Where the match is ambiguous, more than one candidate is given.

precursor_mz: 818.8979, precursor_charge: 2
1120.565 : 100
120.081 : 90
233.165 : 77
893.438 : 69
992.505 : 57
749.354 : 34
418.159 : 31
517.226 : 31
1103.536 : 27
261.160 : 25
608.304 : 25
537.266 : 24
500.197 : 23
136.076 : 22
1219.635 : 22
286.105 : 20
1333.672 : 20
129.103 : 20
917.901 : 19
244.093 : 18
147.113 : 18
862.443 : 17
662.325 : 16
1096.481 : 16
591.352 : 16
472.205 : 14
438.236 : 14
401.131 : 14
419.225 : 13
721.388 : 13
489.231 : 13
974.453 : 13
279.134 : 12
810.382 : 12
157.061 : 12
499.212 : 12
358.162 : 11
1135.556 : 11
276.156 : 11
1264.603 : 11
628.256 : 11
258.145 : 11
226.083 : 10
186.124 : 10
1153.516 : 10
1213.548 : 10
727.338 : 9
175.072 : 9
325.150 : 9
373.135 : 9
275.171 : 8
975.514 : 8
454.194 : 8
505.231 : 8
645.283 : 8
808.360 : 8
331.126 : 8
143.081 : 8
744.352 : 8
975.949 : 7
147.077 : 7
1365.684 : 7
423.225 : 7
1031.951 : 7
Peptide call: SSENVQVD(cam)LANFEK
Probability correct: 0.90
Alternative assignments: none in contention
Mods: carbamidomethylation on D8
Formula: C69H109N19O27
Theoretical neutral mass: 1635.7740 Da
Precursor mass error: +4.4 ppm
Matched intensity: 62%
Cleavages seen: 12 of 13
Taxon: Saccharomyces cerevisiae
Precursor neutral mass: 1635.781 Da
Order not fixed by the main ion series: none
Peak annotations: y1 147.113 | y2 276.156 | y3 423.225 | y4 537.266 | y5 608.304 | y6 721.388 | y7 893.438 | y8 992.505 | y9 1120.565 | y10 1219.635 | y11 1333.672 | b2 175.072 | b4 418.159 | b5 517.226 | b6 645.283 | b7 744.352 | y1-18 129.103 | y2-18 258.145 | y9-17 1103.536 | b2-18 157.061 | b3-18 286.105 | b4-17 401.131 | b5-18 499.212 | b5-17 500.197 | b6-17 628.256 | a2 147.077 | a5 489.231 | prec-17^2 810.382 | int(EN-18) 226.083 | int(EN) 244.093 | int(SEN) 331.126 | F immonium 120.081

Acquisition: Sample origin: Saccharomyces cerevisiae. The study asks how nucleocytoplasmic shuttling of the yeast mRNA decay factor Xrn1, imported by the karyopherin Kap120 through two nuclear localization sequences, controls mRNA synthesis and decay. Proteomics runs profile the interactome of FLAG-tagged Xrn1 purified from yeast. Sample details: treatment: anti-FLAG pull-down (bait Xrn1-FLAG); extract: SDS-PAGE in-gel tryptic digest. The protein sample was treated with trypsin for digestion. The mass spectrometer used was Q Exactive, with HCD as the fragmentation method.